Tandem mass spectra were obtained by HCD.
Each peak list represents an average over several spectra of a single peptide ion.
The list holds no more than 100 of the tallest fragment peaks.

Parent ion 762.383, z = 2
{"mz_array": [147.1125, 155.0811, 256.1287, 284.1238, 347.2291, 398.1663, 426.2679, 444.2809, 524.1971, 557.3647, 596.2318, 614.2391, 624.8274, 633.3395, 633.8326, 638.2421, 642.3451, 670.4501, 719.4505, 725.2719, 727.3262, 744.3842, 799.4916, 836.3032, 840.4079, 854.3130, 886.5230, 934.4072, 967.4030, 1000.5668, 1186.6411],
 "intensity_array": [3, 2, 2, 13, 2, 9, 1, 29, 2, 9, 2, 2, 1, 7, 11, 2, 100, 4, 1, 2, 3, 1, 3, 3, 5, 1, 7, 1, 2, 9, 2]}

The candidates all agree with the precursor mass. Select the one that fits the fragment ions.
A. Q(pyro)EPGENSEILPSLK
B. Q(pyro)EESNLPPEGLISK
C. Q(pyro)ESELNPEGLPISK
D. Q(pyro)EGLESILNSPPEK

The answer is A.

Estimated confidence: 99%
Marked peaks: 147.1125 [y1], 155.0811 [int. PG], 284.1238 [int. EPG], 347.2291 [y3], 398.1663 [int. PGEN], 426.2679 [y4-H2O], 444.2809 [y4], 524.1971 [b5], 557.3647 [y5], 614.2391 [int. PGENSE], 633.3395 [y12-H2O^2], 633.8326 [y12-NH3^2], 638.2421 [b6], 642.3451 [y12^2], 670.4501 [y6], 725.2719 [b7], 799.4916 [y7], 836.3032 [b8-H2O], 854.3130 [b8], 886.5230 [y8], 967.4030 [b9], 1000.5668 [y9], 1186.6411 [y11]